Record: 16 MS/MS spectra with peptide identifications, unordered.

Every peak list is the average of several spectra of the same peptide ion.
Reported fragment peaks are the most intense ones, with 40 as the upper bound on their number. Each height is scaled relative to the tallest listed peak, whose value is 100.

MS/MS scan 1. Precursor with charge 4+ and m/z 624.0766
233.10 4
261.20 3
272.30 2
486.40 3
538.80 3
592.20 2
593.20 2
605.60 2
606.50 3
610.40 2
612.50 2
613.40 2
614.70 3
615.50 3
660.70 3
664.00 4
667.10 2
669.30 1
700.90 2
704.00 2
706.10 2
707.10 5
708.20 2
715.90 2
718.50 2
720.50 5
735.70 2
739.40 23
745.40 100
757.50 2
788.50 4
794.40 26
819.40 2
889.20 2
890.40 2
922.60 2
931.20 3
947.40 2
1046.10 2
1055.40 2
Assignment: LFDELVVDKDLFHCVSFTIPR (prob. 0.99)
Source protein: Alpha-1-inhibitor 3 (A1i3, P14046)
Fragment assignments:
272.30	y2
486.40	y4
720.50	y6
922.60	y8
660.70	y11(2+)
745.40	y19(3+)
794.40	y20(3+)
261.20	b2
931.20	b16(2+)
615.50	y5-H2O
739.40	y19-H2O(3+)
1046.10	b18-H2O(2+)

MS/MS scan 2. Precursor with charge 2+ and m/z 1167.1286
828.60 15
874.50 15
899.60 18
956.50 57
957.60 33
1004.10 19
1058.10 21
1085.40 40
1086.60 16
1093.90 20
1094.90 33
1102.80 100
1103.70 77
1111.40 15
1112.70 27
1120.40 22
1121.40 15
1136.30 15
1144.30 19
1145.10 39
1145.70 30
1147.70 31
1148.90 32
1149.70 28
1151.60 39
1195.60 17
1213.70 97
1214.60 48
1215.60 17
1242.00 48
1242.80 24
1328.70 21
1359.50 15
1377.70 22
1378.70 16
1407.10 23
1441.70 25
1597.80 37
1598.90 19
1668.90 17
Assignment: LGFTVFAGVLDKEGPGAEELRK (prob. 0.90)
Source protein: Estradiol 17-beta-dehydrogenase 2 (Hsd17b2, Q62730)
Fragment assignments:
956.50	y9
1085.40	y10
1213.70	y11
1328.70	y12
1441.70	y13
1597.80	y15
1668.90	y16
1377.70	b13
1195.60	y11-H2O
874.50	b9-H2O
899.60	y8 or y17-H2O(2+)
957.60	y9 isotope
1086.60	y10 isotope
1214.60	y11 isotope
1378.70	b13 isotope
1598.90	y15 isotope

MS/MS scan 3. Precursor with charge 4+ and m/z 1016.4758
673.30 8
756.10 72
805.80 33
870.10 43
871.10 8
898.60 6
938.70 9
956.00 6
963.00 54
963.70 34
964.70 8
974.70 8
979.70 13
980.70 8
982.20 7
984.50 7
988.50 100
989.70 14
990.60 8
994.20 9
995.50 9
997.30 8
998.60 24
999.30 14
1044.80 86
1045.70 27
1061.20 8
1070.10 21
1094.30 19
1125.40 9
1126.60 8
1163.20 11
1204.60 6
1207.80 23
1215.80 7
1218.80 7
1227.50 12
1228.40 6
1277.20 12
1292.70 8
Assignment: LPFLDSPPDSQC(+57.02)FEDQVYWEVPGEQEAETQRPLR (prob. 0.90)
Source protein: Ammonium transporter Rh type B (Rhbg, Q68FT6)
Fragment assignments:
756.10	y13(2+)
805.80	y14(2+)
870.10	y15(2+)
963.00	y16(2+)
1044.80	y17(2+)
1094.30	y18(2+)
1215.80	y20(2+)
673.30	b6
988.50	b17(2+)
1070.10	b18(2+)
1163.20	b19(2+)
1277.20	b21(2+)
979.70	b17-H2O(2+)
1061.20	b18-H2O(2+)
1227.50	y10 or b20(2+)

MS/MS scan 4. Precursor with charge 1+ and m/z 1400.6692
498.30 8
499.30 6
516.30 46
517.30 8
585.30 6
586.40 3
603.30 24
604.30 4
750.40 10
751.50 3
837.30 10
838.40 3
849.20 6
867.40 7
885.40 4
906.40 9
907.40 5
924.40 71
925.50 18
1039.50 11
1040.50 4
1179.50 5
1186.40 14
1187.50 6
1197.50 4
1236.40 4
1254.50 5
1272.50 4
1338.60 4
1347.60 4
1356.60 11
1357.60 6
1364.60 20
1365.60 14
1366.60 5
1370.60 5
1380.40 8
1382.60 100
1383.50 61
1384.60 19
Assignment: LTFDSSFSPNTGK (prob. 0.99)
Source protein: Non-selective voltage-gated ion channel VDAC1 (Vdac1, Q9Z2L0)
Fragment assignments:
516.30	y5
603.30	y6
750.40	y7
837.30	y8
924.40	y9
1039.50	y10
1186.40	y11
885.40	b8
1197.50	b11
498.30	y5-H2O
906.40	y9-H2O
867.40	b8-H2O
1179.50	b11-H2O
1382.60	precursor-H2O
517.30	y5 isotope
604.30	y6 isotope
751.50	y7 isotope
838.40	y8 isotope
907.40	y9-H2O isotope
925.50	y9 isotope
1040.50	y10 isotope
1187.50	y11 isotope

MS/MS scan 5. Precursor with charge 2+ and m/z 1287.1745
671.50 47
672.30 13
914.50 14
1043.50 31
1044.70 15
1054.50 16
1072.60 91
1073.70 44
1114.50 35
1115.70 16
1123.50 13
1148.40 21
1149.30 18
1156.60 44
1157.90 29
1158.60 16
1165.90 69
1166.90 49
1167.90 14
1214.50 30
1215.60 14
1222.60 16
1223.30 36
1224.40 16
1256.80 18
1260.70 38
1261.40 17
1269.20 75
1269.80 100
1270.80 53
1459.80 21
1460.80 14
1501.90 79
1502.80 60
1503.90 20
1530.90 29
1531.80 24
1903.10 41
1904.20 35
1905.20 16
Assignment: LKSKESLQEAGKSDANTDLIGGSPK (prob. 0.90)
Source protein: Monocarboxylate transporter 1 (Slc16a1, P53987)
Fragment assignments:
671.50	y7
1072.60	y11
1459.80	y15
1530.90	y16
1123.50	y22(2+)
914.50	b8
1043.50	b9
1114.50	b10
1501.90	b14
1903.10	b18
1165.90	b23(2+)
1214.50	b24(2+)
1054.50	y11-H2O
1256.80	y13-H2O
1157.90	y23-H2O(2+)
1044.70	b9 isotope
1073.70	y11 isotope
1115.70	b10 isotope
1460.80	y15 isotope
1502.80	b14 isotope
1531.80	y16 isotope
1904.20	b18 isotope

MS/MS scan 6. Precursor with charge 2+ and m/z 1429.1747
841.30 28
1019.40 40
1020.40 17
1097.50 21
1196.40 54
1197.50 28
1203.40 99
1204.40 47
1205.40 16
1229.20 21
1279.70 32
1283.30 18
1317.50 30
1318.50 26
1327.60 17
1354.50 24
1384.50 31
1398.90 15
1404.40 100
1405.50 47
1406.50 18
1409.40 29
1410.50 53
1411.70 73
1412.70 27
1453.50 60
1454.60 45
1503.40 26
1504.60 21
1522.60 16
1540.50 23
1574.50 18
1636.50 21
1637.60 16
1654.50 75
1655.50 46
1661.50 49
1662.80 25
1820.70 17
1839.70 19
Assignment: LWTHTSDQQVSAVSNPSPC(+57.02)ASVTAEGK (prob. 0.90)
Source protein: Nucleoporin NDC1 (Ndc1, Q6AXN4)
Fragment assignments:
1019.40	y10
1203.40	y12
1317.50	y13
1404.40	y14
1503.40	y15
1574.50	y16
1661.50	y17
1229.20	y24(2+)
1279.70	y25(2+)
841.30	b7
1097.50	b9
1196.40	b10
1283.30	b11
1354.50	b12
1453.50	b13
1540.50	b14
1654.50	b15
1327.60	b25(2+)
1522.60	b14-H2O
1636.50	b15-H2O
1820.70	b17-H2O
1020.40	y10 isotope
1197.50	b10 isotope
1204.40	y12 isotope
1318.50	y13 isotope
1405.50	y14 isotope
1454.60	b13 isotope
1504.60	y15 isotope
1655.50	b15 isotope

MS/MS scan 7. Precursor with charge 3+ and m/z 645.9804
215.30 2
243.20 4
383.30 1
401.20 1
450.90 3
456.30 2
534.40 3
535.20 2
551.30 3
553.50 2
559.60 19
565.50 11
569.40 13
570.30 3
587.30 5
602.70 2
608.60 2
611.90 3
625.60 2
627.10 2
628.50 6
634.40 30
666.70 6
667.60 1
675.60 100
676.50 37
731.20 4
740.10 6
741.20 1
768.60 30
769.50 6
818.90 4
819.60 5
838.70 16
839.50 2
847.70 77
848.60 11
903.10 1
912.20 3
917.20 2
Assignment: LEGTGEPGQGAQAHTQQAR (prob. 0.99)
Fragment assignments:
534.40	y10(2+)
627.10	y12(2+)
675.60	y13(2+)
740.10	y14(2+)
768.60	y15(2+)
818.90	y16(2+)
847.70	y17(2+)
565.50	y17(3+)
912.20	y18(2+)
243.20	b2
401.20	b4
587.30	b6
838.70	y17-H2O(2+)
569.40	b6-H2O
215.30	a2
570.30	b6-H2O isotope

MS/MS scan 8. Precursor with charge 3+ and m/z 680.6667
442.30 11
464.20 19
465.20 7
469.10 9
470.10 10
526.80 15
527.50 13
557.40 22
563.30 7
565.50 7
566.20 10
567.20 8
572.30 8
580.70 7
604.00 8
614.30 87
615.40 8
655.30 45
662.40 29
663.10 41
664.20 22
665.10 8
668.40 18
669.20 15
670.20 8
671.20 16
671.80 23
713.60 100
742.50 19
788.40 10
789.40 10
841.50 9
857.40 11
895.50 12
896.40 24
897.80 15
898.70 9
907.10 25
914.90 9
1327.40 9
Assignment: NIVYACNEGYSLVGDPVAR (prob. 0.90)
Fragment assignments:
442.30	y4
557.40	y5
614.30	y6
857.40	y16(2+)
907.10	y17(2+)
1327.40	b12
742.50	b14(2+)
895.50	y9-H2O
655.30	b12-H2O(2+)
713.60	y7 or b13(2+)
897.80	b17(2+) or y17-H2O(2+)
615.40	y6 isotope

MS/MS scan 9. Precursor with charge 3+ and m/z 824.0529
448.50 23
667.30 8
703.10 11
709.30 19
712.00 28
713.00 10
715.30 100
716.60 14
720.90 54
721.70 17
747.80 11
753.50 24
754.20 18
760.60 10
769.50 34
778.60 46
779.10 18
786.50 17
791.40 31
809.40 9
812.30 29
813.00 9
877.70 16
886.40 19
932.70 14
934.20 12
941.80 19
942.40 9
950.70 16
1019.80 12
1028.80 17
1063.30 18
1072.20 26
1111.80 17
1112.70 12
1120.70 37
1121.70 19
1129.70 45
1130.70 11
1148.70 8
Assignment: IVDSGVQTDDEETADRSYASRR (prob. 0.90)
Source protein: Protein piccolo (Pclo, Q9JKS6)
Fragment assignments:
448.50	y7(2+)
720.90	y12(2+)
778.60	y13(2+)
886.40	y15(2+)
950.70	y16(2+)
667.30	y17(3+)
1028.80	y18(2+)
1072.20	y19(2+)
715.30	y19(3+)
1129.70	y20(2+)
753.50	y20(3+)
786.50	y21(3+)
1148.70	b21(2+)
769.50	y13-H2O(2+)
1120.70	y20-H2O(2+)

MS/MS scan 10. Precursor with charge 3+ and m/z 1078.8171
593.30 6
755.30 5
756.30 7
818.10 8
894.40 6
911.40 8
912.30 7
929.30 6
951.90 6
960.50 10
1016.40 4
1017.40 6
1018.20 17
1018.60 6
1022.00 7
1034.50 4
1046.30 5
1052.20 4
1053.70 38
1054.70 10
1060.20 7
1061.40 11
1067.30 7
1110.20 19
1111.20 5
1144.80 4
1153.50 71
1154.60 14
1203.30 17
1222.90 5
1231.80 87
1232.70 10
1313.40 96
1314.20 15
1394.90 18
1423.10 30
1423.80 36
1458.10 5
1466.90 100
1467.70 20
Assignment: NGMSGYYGVSLADWVCLAQHESNYNTQAR (prob. 0.90)
Source protein: Lysozyme C-1 (Lyz1, P00697)
Fragment assignments:
818.10	y14(2+)
960.50	y16(2+)
1018.20	y17(2+)
1053.70	y18(2+)
1110.20	y19(2+)
1153.50	y20(2+)
1203.30	y21(2+)
1231.80	y22(2+)
1313.40	y23(2+)
1394.90	y24(2+)
1423.10	y25(2+)
1466.90	y26(2+)
1022.00	y27(3+)
929.30	b9
1016.40	b10
593.30	b6-NH3
755.30	b7-H2O
756.30	b7-NH3
911.40	b9-H2O

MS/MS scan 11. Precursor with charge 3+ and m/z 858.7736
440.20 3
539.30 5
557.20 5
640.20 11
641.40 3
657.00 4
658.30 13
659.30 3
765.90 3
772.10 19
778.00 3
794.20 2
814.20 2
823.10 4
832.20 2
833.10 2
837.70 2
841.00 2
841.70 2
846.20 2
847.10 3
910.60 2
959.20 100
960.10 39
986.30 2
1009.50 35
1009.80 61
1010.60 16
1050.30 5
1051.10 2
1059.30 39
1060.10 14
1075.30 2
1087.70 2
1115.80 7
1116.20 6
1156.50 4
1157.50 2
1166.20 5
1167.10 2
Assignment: GWTIVTPPTPVIPDDHPLWMSSK (prob. 0.90)
Source protein: Glycine amidinotransferase, mitochondrial (Gatm, P50442)
Fragment assignments:
657.00	y11(2+)
959.20	y17(2+)
1009.80	y18(2+)
1059.30	y19(2+)
1115.80	y20(2+)
1166.20	y21(2+)
557.20	b5
658.30	b6
440.20	b4-H2O
539.30	b5-H2O
640.20	b6-H2O
772.10	y21-H2O(3+) or y21-NH3(3+)
659.30	b6 isotope

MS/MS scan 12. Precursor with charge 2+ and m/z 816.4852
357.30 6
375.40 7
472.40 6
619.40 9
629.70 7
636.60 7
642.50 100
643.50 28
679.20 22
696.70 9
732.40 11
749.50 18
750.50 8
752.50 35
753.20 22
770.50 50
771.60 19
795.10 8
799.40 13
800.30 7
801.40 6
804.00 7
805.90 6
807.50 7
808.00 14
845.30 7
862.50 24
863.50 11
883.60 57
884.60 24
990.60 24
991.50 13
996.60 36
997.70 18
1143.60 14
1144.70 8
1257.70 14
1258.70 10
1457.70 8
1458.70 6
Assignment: KFVNFILKPQLER (prob. 0.99)
Source protein: Single Ig IL-1-related receptor (Sigirr, Q4V892)
Fragment assignments:
642.50	y5
770.50	y6
883.60	y7
996.60	y8
1143.60	y9
1257.70	y10
629.70	y10(2+)
679.20	y11(2+)
752.50	y12(2+)
749.50	b6
862.50	b7
990.60	b8
1457.70	b12
357.30	b3-H2O
472.40	b4-NH3
619.40	b5-NH3
732.40	b6-NH3
845.30	b7-NH3
807.50	precursor-H2O(2+)
643.50	y5 isotope
750.50	b6 isotope
771.60	y6 isotope
863.50	b7 isotope
884.60	y7 isotope
991.50	b8 isotope
997.70	y8 isotope
1144.70	y9 isotope
1258.70	y10 isotope
1458.70	b12 isotope

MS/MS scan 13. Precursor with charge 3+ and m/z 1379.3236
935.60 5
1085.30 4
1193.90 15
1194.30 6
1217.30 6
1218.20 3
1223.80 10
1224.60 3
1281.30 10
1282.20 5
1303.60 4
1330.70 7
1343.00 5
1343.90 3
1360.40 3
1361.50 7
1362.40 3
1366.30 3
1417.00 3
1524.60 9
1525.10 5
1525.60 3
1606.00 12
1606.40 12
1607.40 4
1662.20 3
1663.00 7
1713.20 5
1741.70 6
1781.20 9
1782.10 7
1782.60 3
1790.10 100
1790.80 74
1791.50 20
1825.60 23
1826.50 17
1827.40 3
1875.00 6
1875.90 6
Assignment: INC(+57.02)VAPGTIYSQTAVDNYGELGQTMFEMAFENIPAKR (prob. 0.90)
Source protein: Peroxisomal trans-2-enoyl-CoA reductase (Pecr, Q9WVK3)
Fragment assignments:
935.60	y16(2+)
1085.30	y19(2+)
1223.80	y21(2+)
1281.30	y22(2+)
1330.70	y23(2+)
1366.30	y24(2+)
1417.00	y25(2+)
1524.60	y27(2+)
1606.00	y28(2+)
1662.20	y29(2+)
1790.10	y32(2+)
1193.90	y32(3+)
1825.60	y33(2+)
1875.00	y34(2+)
1781.20	y32-H2O(2+) or y32-NH3(2+)

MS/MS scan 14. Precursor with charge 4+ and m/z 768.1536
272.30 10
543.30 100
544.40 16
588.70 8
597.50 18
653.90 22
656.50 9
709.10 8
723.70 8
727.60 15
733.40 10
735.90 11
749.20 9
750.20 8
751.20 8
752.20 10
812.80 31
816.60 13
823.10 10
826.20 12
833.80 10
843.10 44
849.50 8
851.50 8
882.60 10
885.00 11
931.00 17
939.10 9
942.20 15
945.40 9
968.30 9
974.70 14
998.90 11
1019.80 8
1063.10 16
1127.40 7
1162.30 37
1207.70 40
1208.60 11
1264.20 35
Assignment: LSLELGGKNPAIIFEDANLEEC(+57.02)IPATVR (prob. 0.90)
Fragment assignments:
543.30	y5
272.30	y5(2+)
656.50	y6
816.60	y7
945.40	y8
882.60	y15(2+)
939.10	y16(2+)
597.50	b12(2+)
653.90	b13(2+)
727.60	b14(2+)
849.50	b16(2+)
885.00	b17(2+)
942.20	b18(2+)
998.90	b19(2+)
1063.10	b20(2+)
1207.70	b22(2+)
1264.20	b23(2+)
544.40	y5 isotope

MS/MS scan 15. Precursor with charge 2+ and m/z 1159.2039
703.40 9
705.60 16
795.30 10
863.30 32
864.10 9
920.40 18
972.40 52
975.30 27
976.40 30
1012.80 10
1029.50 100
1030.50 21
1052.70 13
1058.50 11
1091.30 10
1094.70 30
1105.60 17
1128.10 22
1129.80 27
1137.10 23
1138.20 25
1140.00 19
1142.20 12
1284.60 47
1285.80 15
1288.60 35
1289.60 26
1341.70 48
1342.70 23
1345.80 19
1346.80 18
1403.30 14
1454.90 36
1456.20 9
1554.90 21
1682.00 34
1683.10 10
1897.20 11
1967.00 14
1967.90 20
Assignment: LAALPVAGAVIGGVVGGPIGLLAGFK (prob. 0.90)
Source protein: Syntaxin-17 (Stx17, Q9Z158)
Fragment assignments:
972.40	y10
1029.50	y11
1284.60	y14
1341.70	y15
1454.90	y16
1682.00	y19
975.30	y22(2+)
863.30	b10
976.40	b11
1288.60	b15
1345.80	b16
1967.00	b23
1030.50	y11 isotope
1289.60	b15 isotope
1342.70	y15 isotope
1346.80	b16 isotope
1683.10	y19 isotope
1967.90	b23 isotope

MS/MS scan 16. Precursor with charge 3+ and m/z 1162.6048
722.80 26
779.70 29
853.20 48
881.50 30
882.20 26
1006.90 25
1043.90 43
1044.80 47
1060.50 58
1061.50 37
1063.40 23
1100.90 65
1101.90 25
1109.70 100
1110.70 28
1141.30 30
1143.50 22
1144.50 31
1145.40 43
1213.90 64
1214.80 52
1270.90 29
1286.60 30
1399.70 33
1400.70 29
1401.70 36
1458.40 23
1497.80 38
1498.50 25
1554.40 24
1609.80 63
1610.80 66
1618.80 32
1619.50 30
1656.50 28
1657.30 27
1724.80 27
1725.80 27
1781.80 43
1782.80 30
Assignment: HIQNPSAAELVHFLFGPLDLIINTC(+57.02)GGPDLAR (prob. 0.90)
Fragment assignments:
1060.50	y10
1286.60	y12
1399.70	y13
1724.80	y16
1781.80	y17
1554.40	y29(2+)
1618.80	y30(2+)
722.80	b13(2+)
779.70	b14(2+)
853.20	b15(2+)
881.50	b16(2+)
1043.90	b19(2+)
1100.90	b20(2+)
1213.90	b22(2+)
1270.90	b23(2+)
1401.70	b25(2+)
1458.40	b27(2+)
1656.50	b31(2+)
1143.50	b11-NH3
1400.70	y13 isotope
1725.80	y16 isotope
1782.80	y17 isotope

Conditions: The sample was obtained from Rattus norvegicus. Fragmentation = CID. Fragment masses are of low resolution, good to about 0.5 m/z.